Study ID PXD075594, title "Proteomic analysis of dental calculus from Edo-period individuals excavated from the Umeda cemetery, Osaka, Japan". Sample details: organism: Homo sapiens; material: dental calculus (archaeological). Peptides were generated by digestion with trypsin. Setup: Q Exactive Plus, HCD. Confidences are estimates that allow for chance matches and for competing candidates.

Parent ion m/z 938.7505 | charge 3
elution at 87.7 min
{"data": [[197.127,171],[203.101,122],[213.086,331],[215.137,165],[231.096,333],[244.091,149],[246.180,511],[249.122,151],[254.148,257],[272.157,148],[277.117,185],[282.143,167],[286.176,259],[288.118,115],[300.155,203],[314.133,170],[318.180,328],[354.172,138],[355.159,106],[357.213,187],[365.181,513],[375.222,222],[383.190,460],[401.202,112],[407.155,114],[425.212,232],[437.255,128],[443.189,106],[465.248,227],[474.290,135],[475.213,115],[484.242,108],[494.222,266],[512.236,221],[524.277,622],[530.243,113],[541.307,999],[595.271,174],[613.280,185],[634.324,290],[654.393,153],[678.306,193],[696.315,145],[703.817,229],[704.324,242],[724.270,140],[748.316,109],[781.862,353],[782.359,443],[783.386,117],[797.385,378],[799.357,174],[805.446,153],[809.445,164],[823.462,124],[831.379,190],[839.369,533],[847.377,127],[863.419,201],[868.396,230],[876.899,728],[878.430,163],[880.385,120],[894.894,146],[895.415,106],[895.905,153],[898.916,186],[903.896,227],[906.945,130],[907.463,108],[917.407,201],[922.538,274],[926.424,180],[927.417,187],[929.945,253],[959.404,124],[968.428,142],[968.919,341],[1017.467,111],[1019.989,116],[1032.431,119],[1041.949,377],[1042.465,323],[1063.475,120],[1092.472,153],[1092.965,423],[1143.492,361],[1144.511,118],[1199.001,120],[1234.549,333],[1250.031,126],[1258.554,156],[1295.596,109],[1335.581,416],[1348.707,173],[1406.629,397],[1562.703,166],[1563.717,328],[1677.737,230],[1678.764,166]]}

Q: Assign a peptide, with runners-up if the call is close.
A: EGLTETTFEEDGVATGNHEYC[+57.0215]VEVK (99%)

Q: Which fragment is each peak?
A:
y2	246.180
a3	272.157
b3-H2O	282.143
b3	300.155
y3-H2O	357.213
y3	375.222
b4-H2O	383.190
b4	401.202
y4	474.290
b5-H2O	512.236
b5	530.243
b6-H2O	613.280
y5	634.324
y12 2+	703.817
y12 2+ iso1	704.324
y14 2+	781.862
y14 2+ iso1	782.359
y6	797.385
y15 2+	839.369
y16-H2O 2+	894.894
y16 2+	903.896
y7	926.424
y17-H2O 2+	959.404
y17 2+	968.428
y18 2+	1041.949
y8	1063.475
y19 2+	1092.472
y21-NH3 2+	1199.001
y10	1234.549
y11	1335.581
y12	1406.629
y14	1562.703
y15	1677.737

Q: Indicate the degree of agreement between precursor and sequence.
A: Theoretical m/z = 938.7519, thus error = -1.5 ppm.

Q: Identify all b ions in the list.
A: b3, b4 and b5.

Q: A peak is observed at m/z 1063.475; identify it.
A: The ion at m/z 1063.475 is y8, corresponding to the last 8 residues (HEYCVEVK), charge 1+.

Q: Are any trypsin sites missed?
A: It has none.